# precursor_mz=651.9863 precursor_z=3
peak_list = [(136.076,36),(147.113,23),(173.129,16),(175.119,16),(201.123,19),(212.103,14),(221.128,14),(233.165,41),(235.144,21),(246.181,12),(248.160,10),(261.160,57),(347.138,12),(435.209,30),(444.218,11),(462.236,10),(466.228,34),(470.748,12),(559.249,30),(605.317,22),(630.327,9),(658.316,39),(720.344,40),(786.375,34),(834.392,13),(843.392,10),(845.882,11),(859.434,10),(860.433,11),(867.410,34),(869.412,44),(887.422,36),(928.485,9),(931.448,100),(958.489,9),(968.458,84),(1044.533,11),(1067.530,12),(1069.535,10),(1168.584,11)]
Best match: DTRGEVQTVTFDTEEVK
Conf.: near certain
Alternatives: none in contention
Calculated monoisotopic mass: 1952.9327 Da
Mass error: +2.2 ppm
Matched intensity: 55%
Taxon: Homo sapiens
Observed mass: 1952.937 Da
Order not shown by the fragments: D1-E5, T13-E15
Annotation: 147.11 [y1] | 246.18 [y2] | 605.32 [y5] | 720.34 [y6] | 867.41 [y7] | 968.46 [y8] | 1067.53 [y9] | 1168.58 [y10] | 559.25 [b5] | 658.32 [b6] | 786.38 [b7] | 887.42 [b8] | 444.22 [b8++] | 860.43 [y15-H2O++] | 869.41 [b8-H2O] | 435.21 [b8-H2O++] | 1069.54 [b10-H2O] | 845.88 [b15-H2O++] | 859.43 [a8] | 173.13 [internal TV-CO] | 201.12 [internal TV]

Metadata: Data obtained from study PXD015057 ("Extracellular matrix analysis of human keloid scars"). Sample organism: Homo sapiens. Sample details: material: dermis (de-epithelialized skin); extract: 0.5 M sodium chloride (loosely bound ECM fraction). Protease for the digest: trypsin. Measurements were performed with Q Exactive as the instrument.